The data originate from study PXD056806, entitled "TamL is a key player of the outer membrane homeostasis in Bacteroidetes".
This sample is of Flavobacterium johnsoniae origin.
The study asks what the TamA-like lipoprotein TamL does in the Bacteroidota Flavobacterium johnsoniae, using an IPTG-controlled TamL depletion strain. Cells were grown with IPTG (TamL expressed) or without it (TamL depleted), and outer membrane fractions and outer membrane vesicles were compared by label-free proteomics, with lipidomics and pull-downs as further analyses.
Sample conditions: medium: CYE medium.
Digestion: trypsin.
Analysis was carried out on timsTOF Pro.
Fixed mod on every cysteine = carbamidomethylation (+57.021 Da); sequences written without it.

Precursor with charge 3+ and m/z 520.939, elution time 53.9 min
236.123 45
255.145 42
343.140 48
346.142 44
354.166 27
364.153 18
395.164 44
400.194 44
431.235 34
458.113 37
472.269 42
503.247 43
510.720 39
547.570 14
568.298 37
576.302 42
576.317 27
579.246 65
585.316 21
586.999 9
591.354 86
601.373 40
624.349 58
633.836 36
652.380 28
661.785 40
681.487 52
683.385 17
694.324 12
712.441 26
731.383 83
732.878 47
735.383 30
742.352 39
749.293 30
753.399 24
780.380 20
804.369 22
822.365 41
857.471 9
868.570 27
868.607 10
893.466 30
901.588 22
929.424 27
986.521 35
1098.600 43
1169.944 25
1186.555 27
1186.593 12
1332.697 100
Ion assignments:
* 591.354 = y5
* 1098.600 = y9
* 585.316 = y10²⁺
* 1332.697 = y11
* 731.383 = y12²⁺
* 576.302 = b5
* 576.317 = y10-H2O²⁺
* 346.142 = int EYA-H2O
* 364.153 = int EYA
What it could be: {"VEYAIEQHPSFLK": 0.99}
PTMs: none
Formula: C73H109N17O21
Intensity explained: 25%
Bonds covered: 6 of 12
Residues whose order the peaks leave open: E6-H8, P9-K13